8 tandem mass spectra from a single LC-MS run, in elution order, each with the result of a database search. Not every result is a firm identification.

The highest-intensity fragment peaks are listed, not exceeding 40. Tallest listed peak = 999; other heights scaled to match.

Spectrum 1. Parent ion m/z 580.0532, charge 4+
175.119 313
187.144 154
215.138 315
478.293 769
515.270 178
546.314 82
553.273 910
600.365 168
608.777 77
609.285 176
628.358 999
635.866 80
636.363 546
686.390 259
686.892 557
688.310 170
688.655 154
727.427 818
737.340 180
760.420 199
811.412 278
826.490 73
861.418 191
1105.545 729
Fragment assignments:
- 175.119: y1
- 546.314: y4
- 861.418: y7
- 1105.545: y9
- 553.273: y9++
- 515.270: b4
- 628.358: b5
- 727.427: b6
- 826.490: b7
- 609.285: y10-NH3++
- 737.340: y13-NH3++
- 600.365: a5
Candidate: FRPNLVVQGAEPFAEDGWKR via the M+1 peak
P(correct): 0.90
Protein match: MOSC domain-containing protein (PP_2129, Q88L08) | Residues whose order the peaks leave open: F1-N4, Q8-E11, P12-F13, A14-D16, G17-K19

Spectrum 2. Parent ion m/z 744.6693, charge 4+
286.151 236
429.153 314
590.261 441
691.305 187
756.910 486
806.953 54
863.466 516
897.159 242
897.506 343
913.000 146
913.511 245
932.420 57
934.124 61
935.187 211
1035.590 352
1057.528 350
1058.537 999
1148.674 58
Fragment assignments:
- 756.910: y14++
- 863.466: y16++
- 913.000: y17++
- 897.159: y25+++
- 1035.590: b10
- 1148.674: b11
Candidate: GLIEARPLGQIVNVSSGQTHSLREVIAK via the M+3 peak
P(correct): 0.60

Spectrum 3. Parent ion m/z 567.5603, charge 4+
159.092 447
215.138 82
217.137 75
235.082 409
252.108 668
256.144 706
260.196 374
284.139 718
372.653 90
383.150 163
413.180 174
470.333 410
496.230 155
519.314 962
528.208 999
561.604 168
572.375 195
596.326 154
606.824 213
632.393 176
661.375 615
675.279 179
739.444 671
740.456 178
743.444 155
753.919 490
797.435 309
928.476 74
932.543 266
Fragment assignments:
- 260.196: y2
- 470.333: y4
- 743.444: y6
- 252.108: b2
- 383.150: b3
- 496.230: b4
- 606.824: b11++
- 561.604: b14+++
- 235.082: b2-NH3
Candidate: NHMLVGGIRPHFYC(cam)LPILK via the M+2 peak
P(correct): 0.90
Protein match: Dihydroorotase (pyrC, Q88NW7) | Residues whose order the peaks leave open: N1-H2, V5-H11, F12-Y13, P16-I17, L18-K19

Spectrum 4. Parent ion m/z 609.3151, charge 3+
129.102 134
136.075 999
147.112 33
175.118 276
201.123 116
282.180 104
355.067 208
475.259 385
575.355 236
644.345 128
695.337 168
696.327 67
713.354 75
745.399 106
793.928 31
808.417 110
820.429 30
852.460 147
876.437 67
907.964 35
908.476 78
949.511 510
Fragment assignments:
- 147.112: y1
- 575.355: y5
- 852.460: y8
- 949.511: y9
- 475.259: y9++
- 713.354: b8
- 129.102: y1-H2O
- 696.327: b8-NH3
- 201.123: internal-SL
- 136.075: immonium Y
Candidate: AANSLANAYPGGYPAFIK via the M+1 peak
P(correct): 0.90
Protein match: Periplasmic murein D-alanyl-D-alanine endopeptidase (pbpG, Q88GD0) | Residues whose order the peaks leave open: A1-A8, G11-Y13, P14-I17

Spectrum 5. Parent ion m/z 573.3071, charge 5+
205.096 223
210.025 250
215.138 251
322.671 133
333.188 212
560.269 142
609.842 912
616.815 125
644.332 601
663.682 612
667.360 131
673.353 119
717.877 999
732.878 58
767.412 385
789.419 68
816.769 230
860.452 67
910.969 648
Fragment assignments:
- 609.842: y9++
- 667.360: y10++
- 717.877: y11++
- 767.412: y12++
- 860.452: y13++
- 910.969: y14++
- 816.769: y20+++
- 215.138: internal-IT
Candidate: AVELGVDDKITWVTDFRPIKEC(cam)LR via the M+2 peak
P(correct): 0.90
Protein match: Mannosyltransferase (PP_1780, Q88LZ6) | Residues whose order the peaks leave open: A1-L4, G5-I10, F16-R24

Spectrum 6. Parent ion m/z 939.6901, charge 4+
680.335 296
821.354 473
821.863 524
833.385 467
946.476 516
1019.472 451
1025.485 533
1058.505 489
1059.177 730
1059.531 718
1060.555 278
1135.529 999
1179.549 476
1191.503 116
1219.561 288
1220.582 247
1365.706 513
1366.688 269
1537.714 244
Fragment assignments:
- 833.385: y7
- 1019.472: y8
- 1219.561: y10
- 1537.714: y28++
- 1025.485: y28+++
- 1058.505: y29+++
Candidate: AFMTEVGFEAANHGVQIYGGHGFIAEWGMEQNVR via the M+3 peak
P(correct): 0.55

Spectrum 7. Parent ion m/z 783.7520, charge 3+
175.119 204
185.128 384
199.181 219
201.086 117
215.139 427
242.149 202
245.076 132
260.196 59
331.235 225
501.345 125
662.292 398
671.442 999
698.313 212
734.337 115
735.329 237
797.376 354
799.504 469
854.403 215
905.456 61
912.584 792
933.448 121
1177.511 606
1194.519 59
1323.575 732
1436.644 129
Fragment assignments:
- 260.196: y2
- 331.235: y3
- 501.345: y5
- 671.442: y7
- 799.504: y8
- 912.584: y9
- 698.313: b6
- 797.376: b7
- 854.403: b8
- 1194.519: b12
- 1323.575: b13
- 662.292: b13++
- 1436.644: b14
- 933.448: b9-H2O
- 185.128: internal-IA
- 242.149: internal-IQ
Candidate: VLGC(cam)HMVGPDAGEIIQGLGIALK via the M+1 peak
P(correct): 0.99
Protein match: Glutathione reductase (gor, Q88GA5) | Residues whose order the peaks leave open: V1-M6, P9-G12, G17-L18, G19-I20, L22-K23

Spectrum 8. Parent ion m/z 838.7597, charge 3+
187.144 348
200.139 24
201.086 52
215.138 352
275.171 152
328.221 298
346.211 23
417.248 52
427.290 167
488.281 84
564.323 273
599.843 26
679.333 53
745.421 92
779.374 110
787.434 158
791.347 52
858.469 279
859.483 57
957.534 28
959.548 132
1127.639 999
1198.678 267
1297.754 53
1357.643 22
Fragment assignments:
- 275.171: y2
- 346.211: y3
- 417.248: y4
- 488.281: y5
- 787.434: y8
- 858.469: y9
- 957.534: y10
- 1357.643: b13
- 679.333: b13++
- 779.374: b15++
Candidate: VGEGIEKPVDDFAAEVAAQ(deam)VAAAKQ
P(correct): 0.85
Precursor mass error: -3.1 ppm | Protein match: Elongation factor Ts (tsf, Q88MH9) | Residues whose order the peaks leave open: V1-A13, A14-E15, A18-V20, K24-Q25

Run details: Organism(s): Pseudomonas putida KT2440. Protease: trypsin. What were the spectra measured on? LTQ Orbitrap XL.